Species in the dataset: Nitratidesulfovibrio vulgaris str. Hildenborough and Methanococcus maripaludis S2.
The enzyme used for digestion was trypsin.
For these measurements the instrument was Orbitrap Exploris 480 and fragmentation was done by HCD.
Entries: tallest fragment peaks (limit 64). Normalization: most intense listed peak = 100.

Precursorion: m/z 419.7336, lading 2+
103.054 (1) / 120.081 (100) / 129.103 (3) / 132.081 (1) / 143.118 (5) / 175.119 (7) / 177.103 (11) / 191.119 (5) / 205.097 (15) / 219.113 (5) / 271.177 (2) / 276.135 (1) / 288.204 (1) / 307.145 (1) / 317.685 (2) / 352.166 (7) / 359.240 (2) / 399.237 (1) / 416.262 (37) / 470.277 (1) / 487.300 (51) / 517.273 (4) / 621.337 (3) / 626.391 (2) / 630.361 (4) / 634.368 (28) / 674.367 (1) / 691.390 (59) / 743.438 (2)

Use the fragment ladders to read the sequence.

A precursor at m/z 419.7336 with charge 2+ means a neutral mass of 837.453 Da.

y ladder, read from the C-terminal end, beginning with water plus a proton (19.018):
y1 175.119: +156.101 = R
y2 288.204: +113.085 = L/I
y3 359.240: +71.036 = A
y4 416.262: +57.022 = G
y5 487.300: +71.038 = A
y6 634.368: +147.068 = F
y7 691.390: +57.022 = G
MH+ exceeds the last y ion by 147.07, corresponding to F

b ions: N-terminus first, starting mass one proton (1.007):
b2 205.097: +204.090 = maybe F + G; order not shown
b3 352.166: +147.069 = F

The matched sequence, FGFAGAIR, has a theoretical mass of 837.450 Da. The steps do not tell L from I, so the letters chosen there are not shown by the ladders.

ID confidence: 99%
Annotated peaks: Imm-F (120.08), y(7) (691.39), y(5) (487.30), y(4) (416.26), y(6) (634.37), b(2) (205.10), a(2) (177.10), y(1) (175.12), b(3) (352.17), int FA-CO (191.12), int FA (219.11), y(3) (359.24), y(2)-NH3 (271.18), y(6)++ (317.69), int GFA (276.14), y(4)-NH3 (399.24), y(5)-NH3 (470.28), y(2) (288.20), y(7)-NH3 (674.37)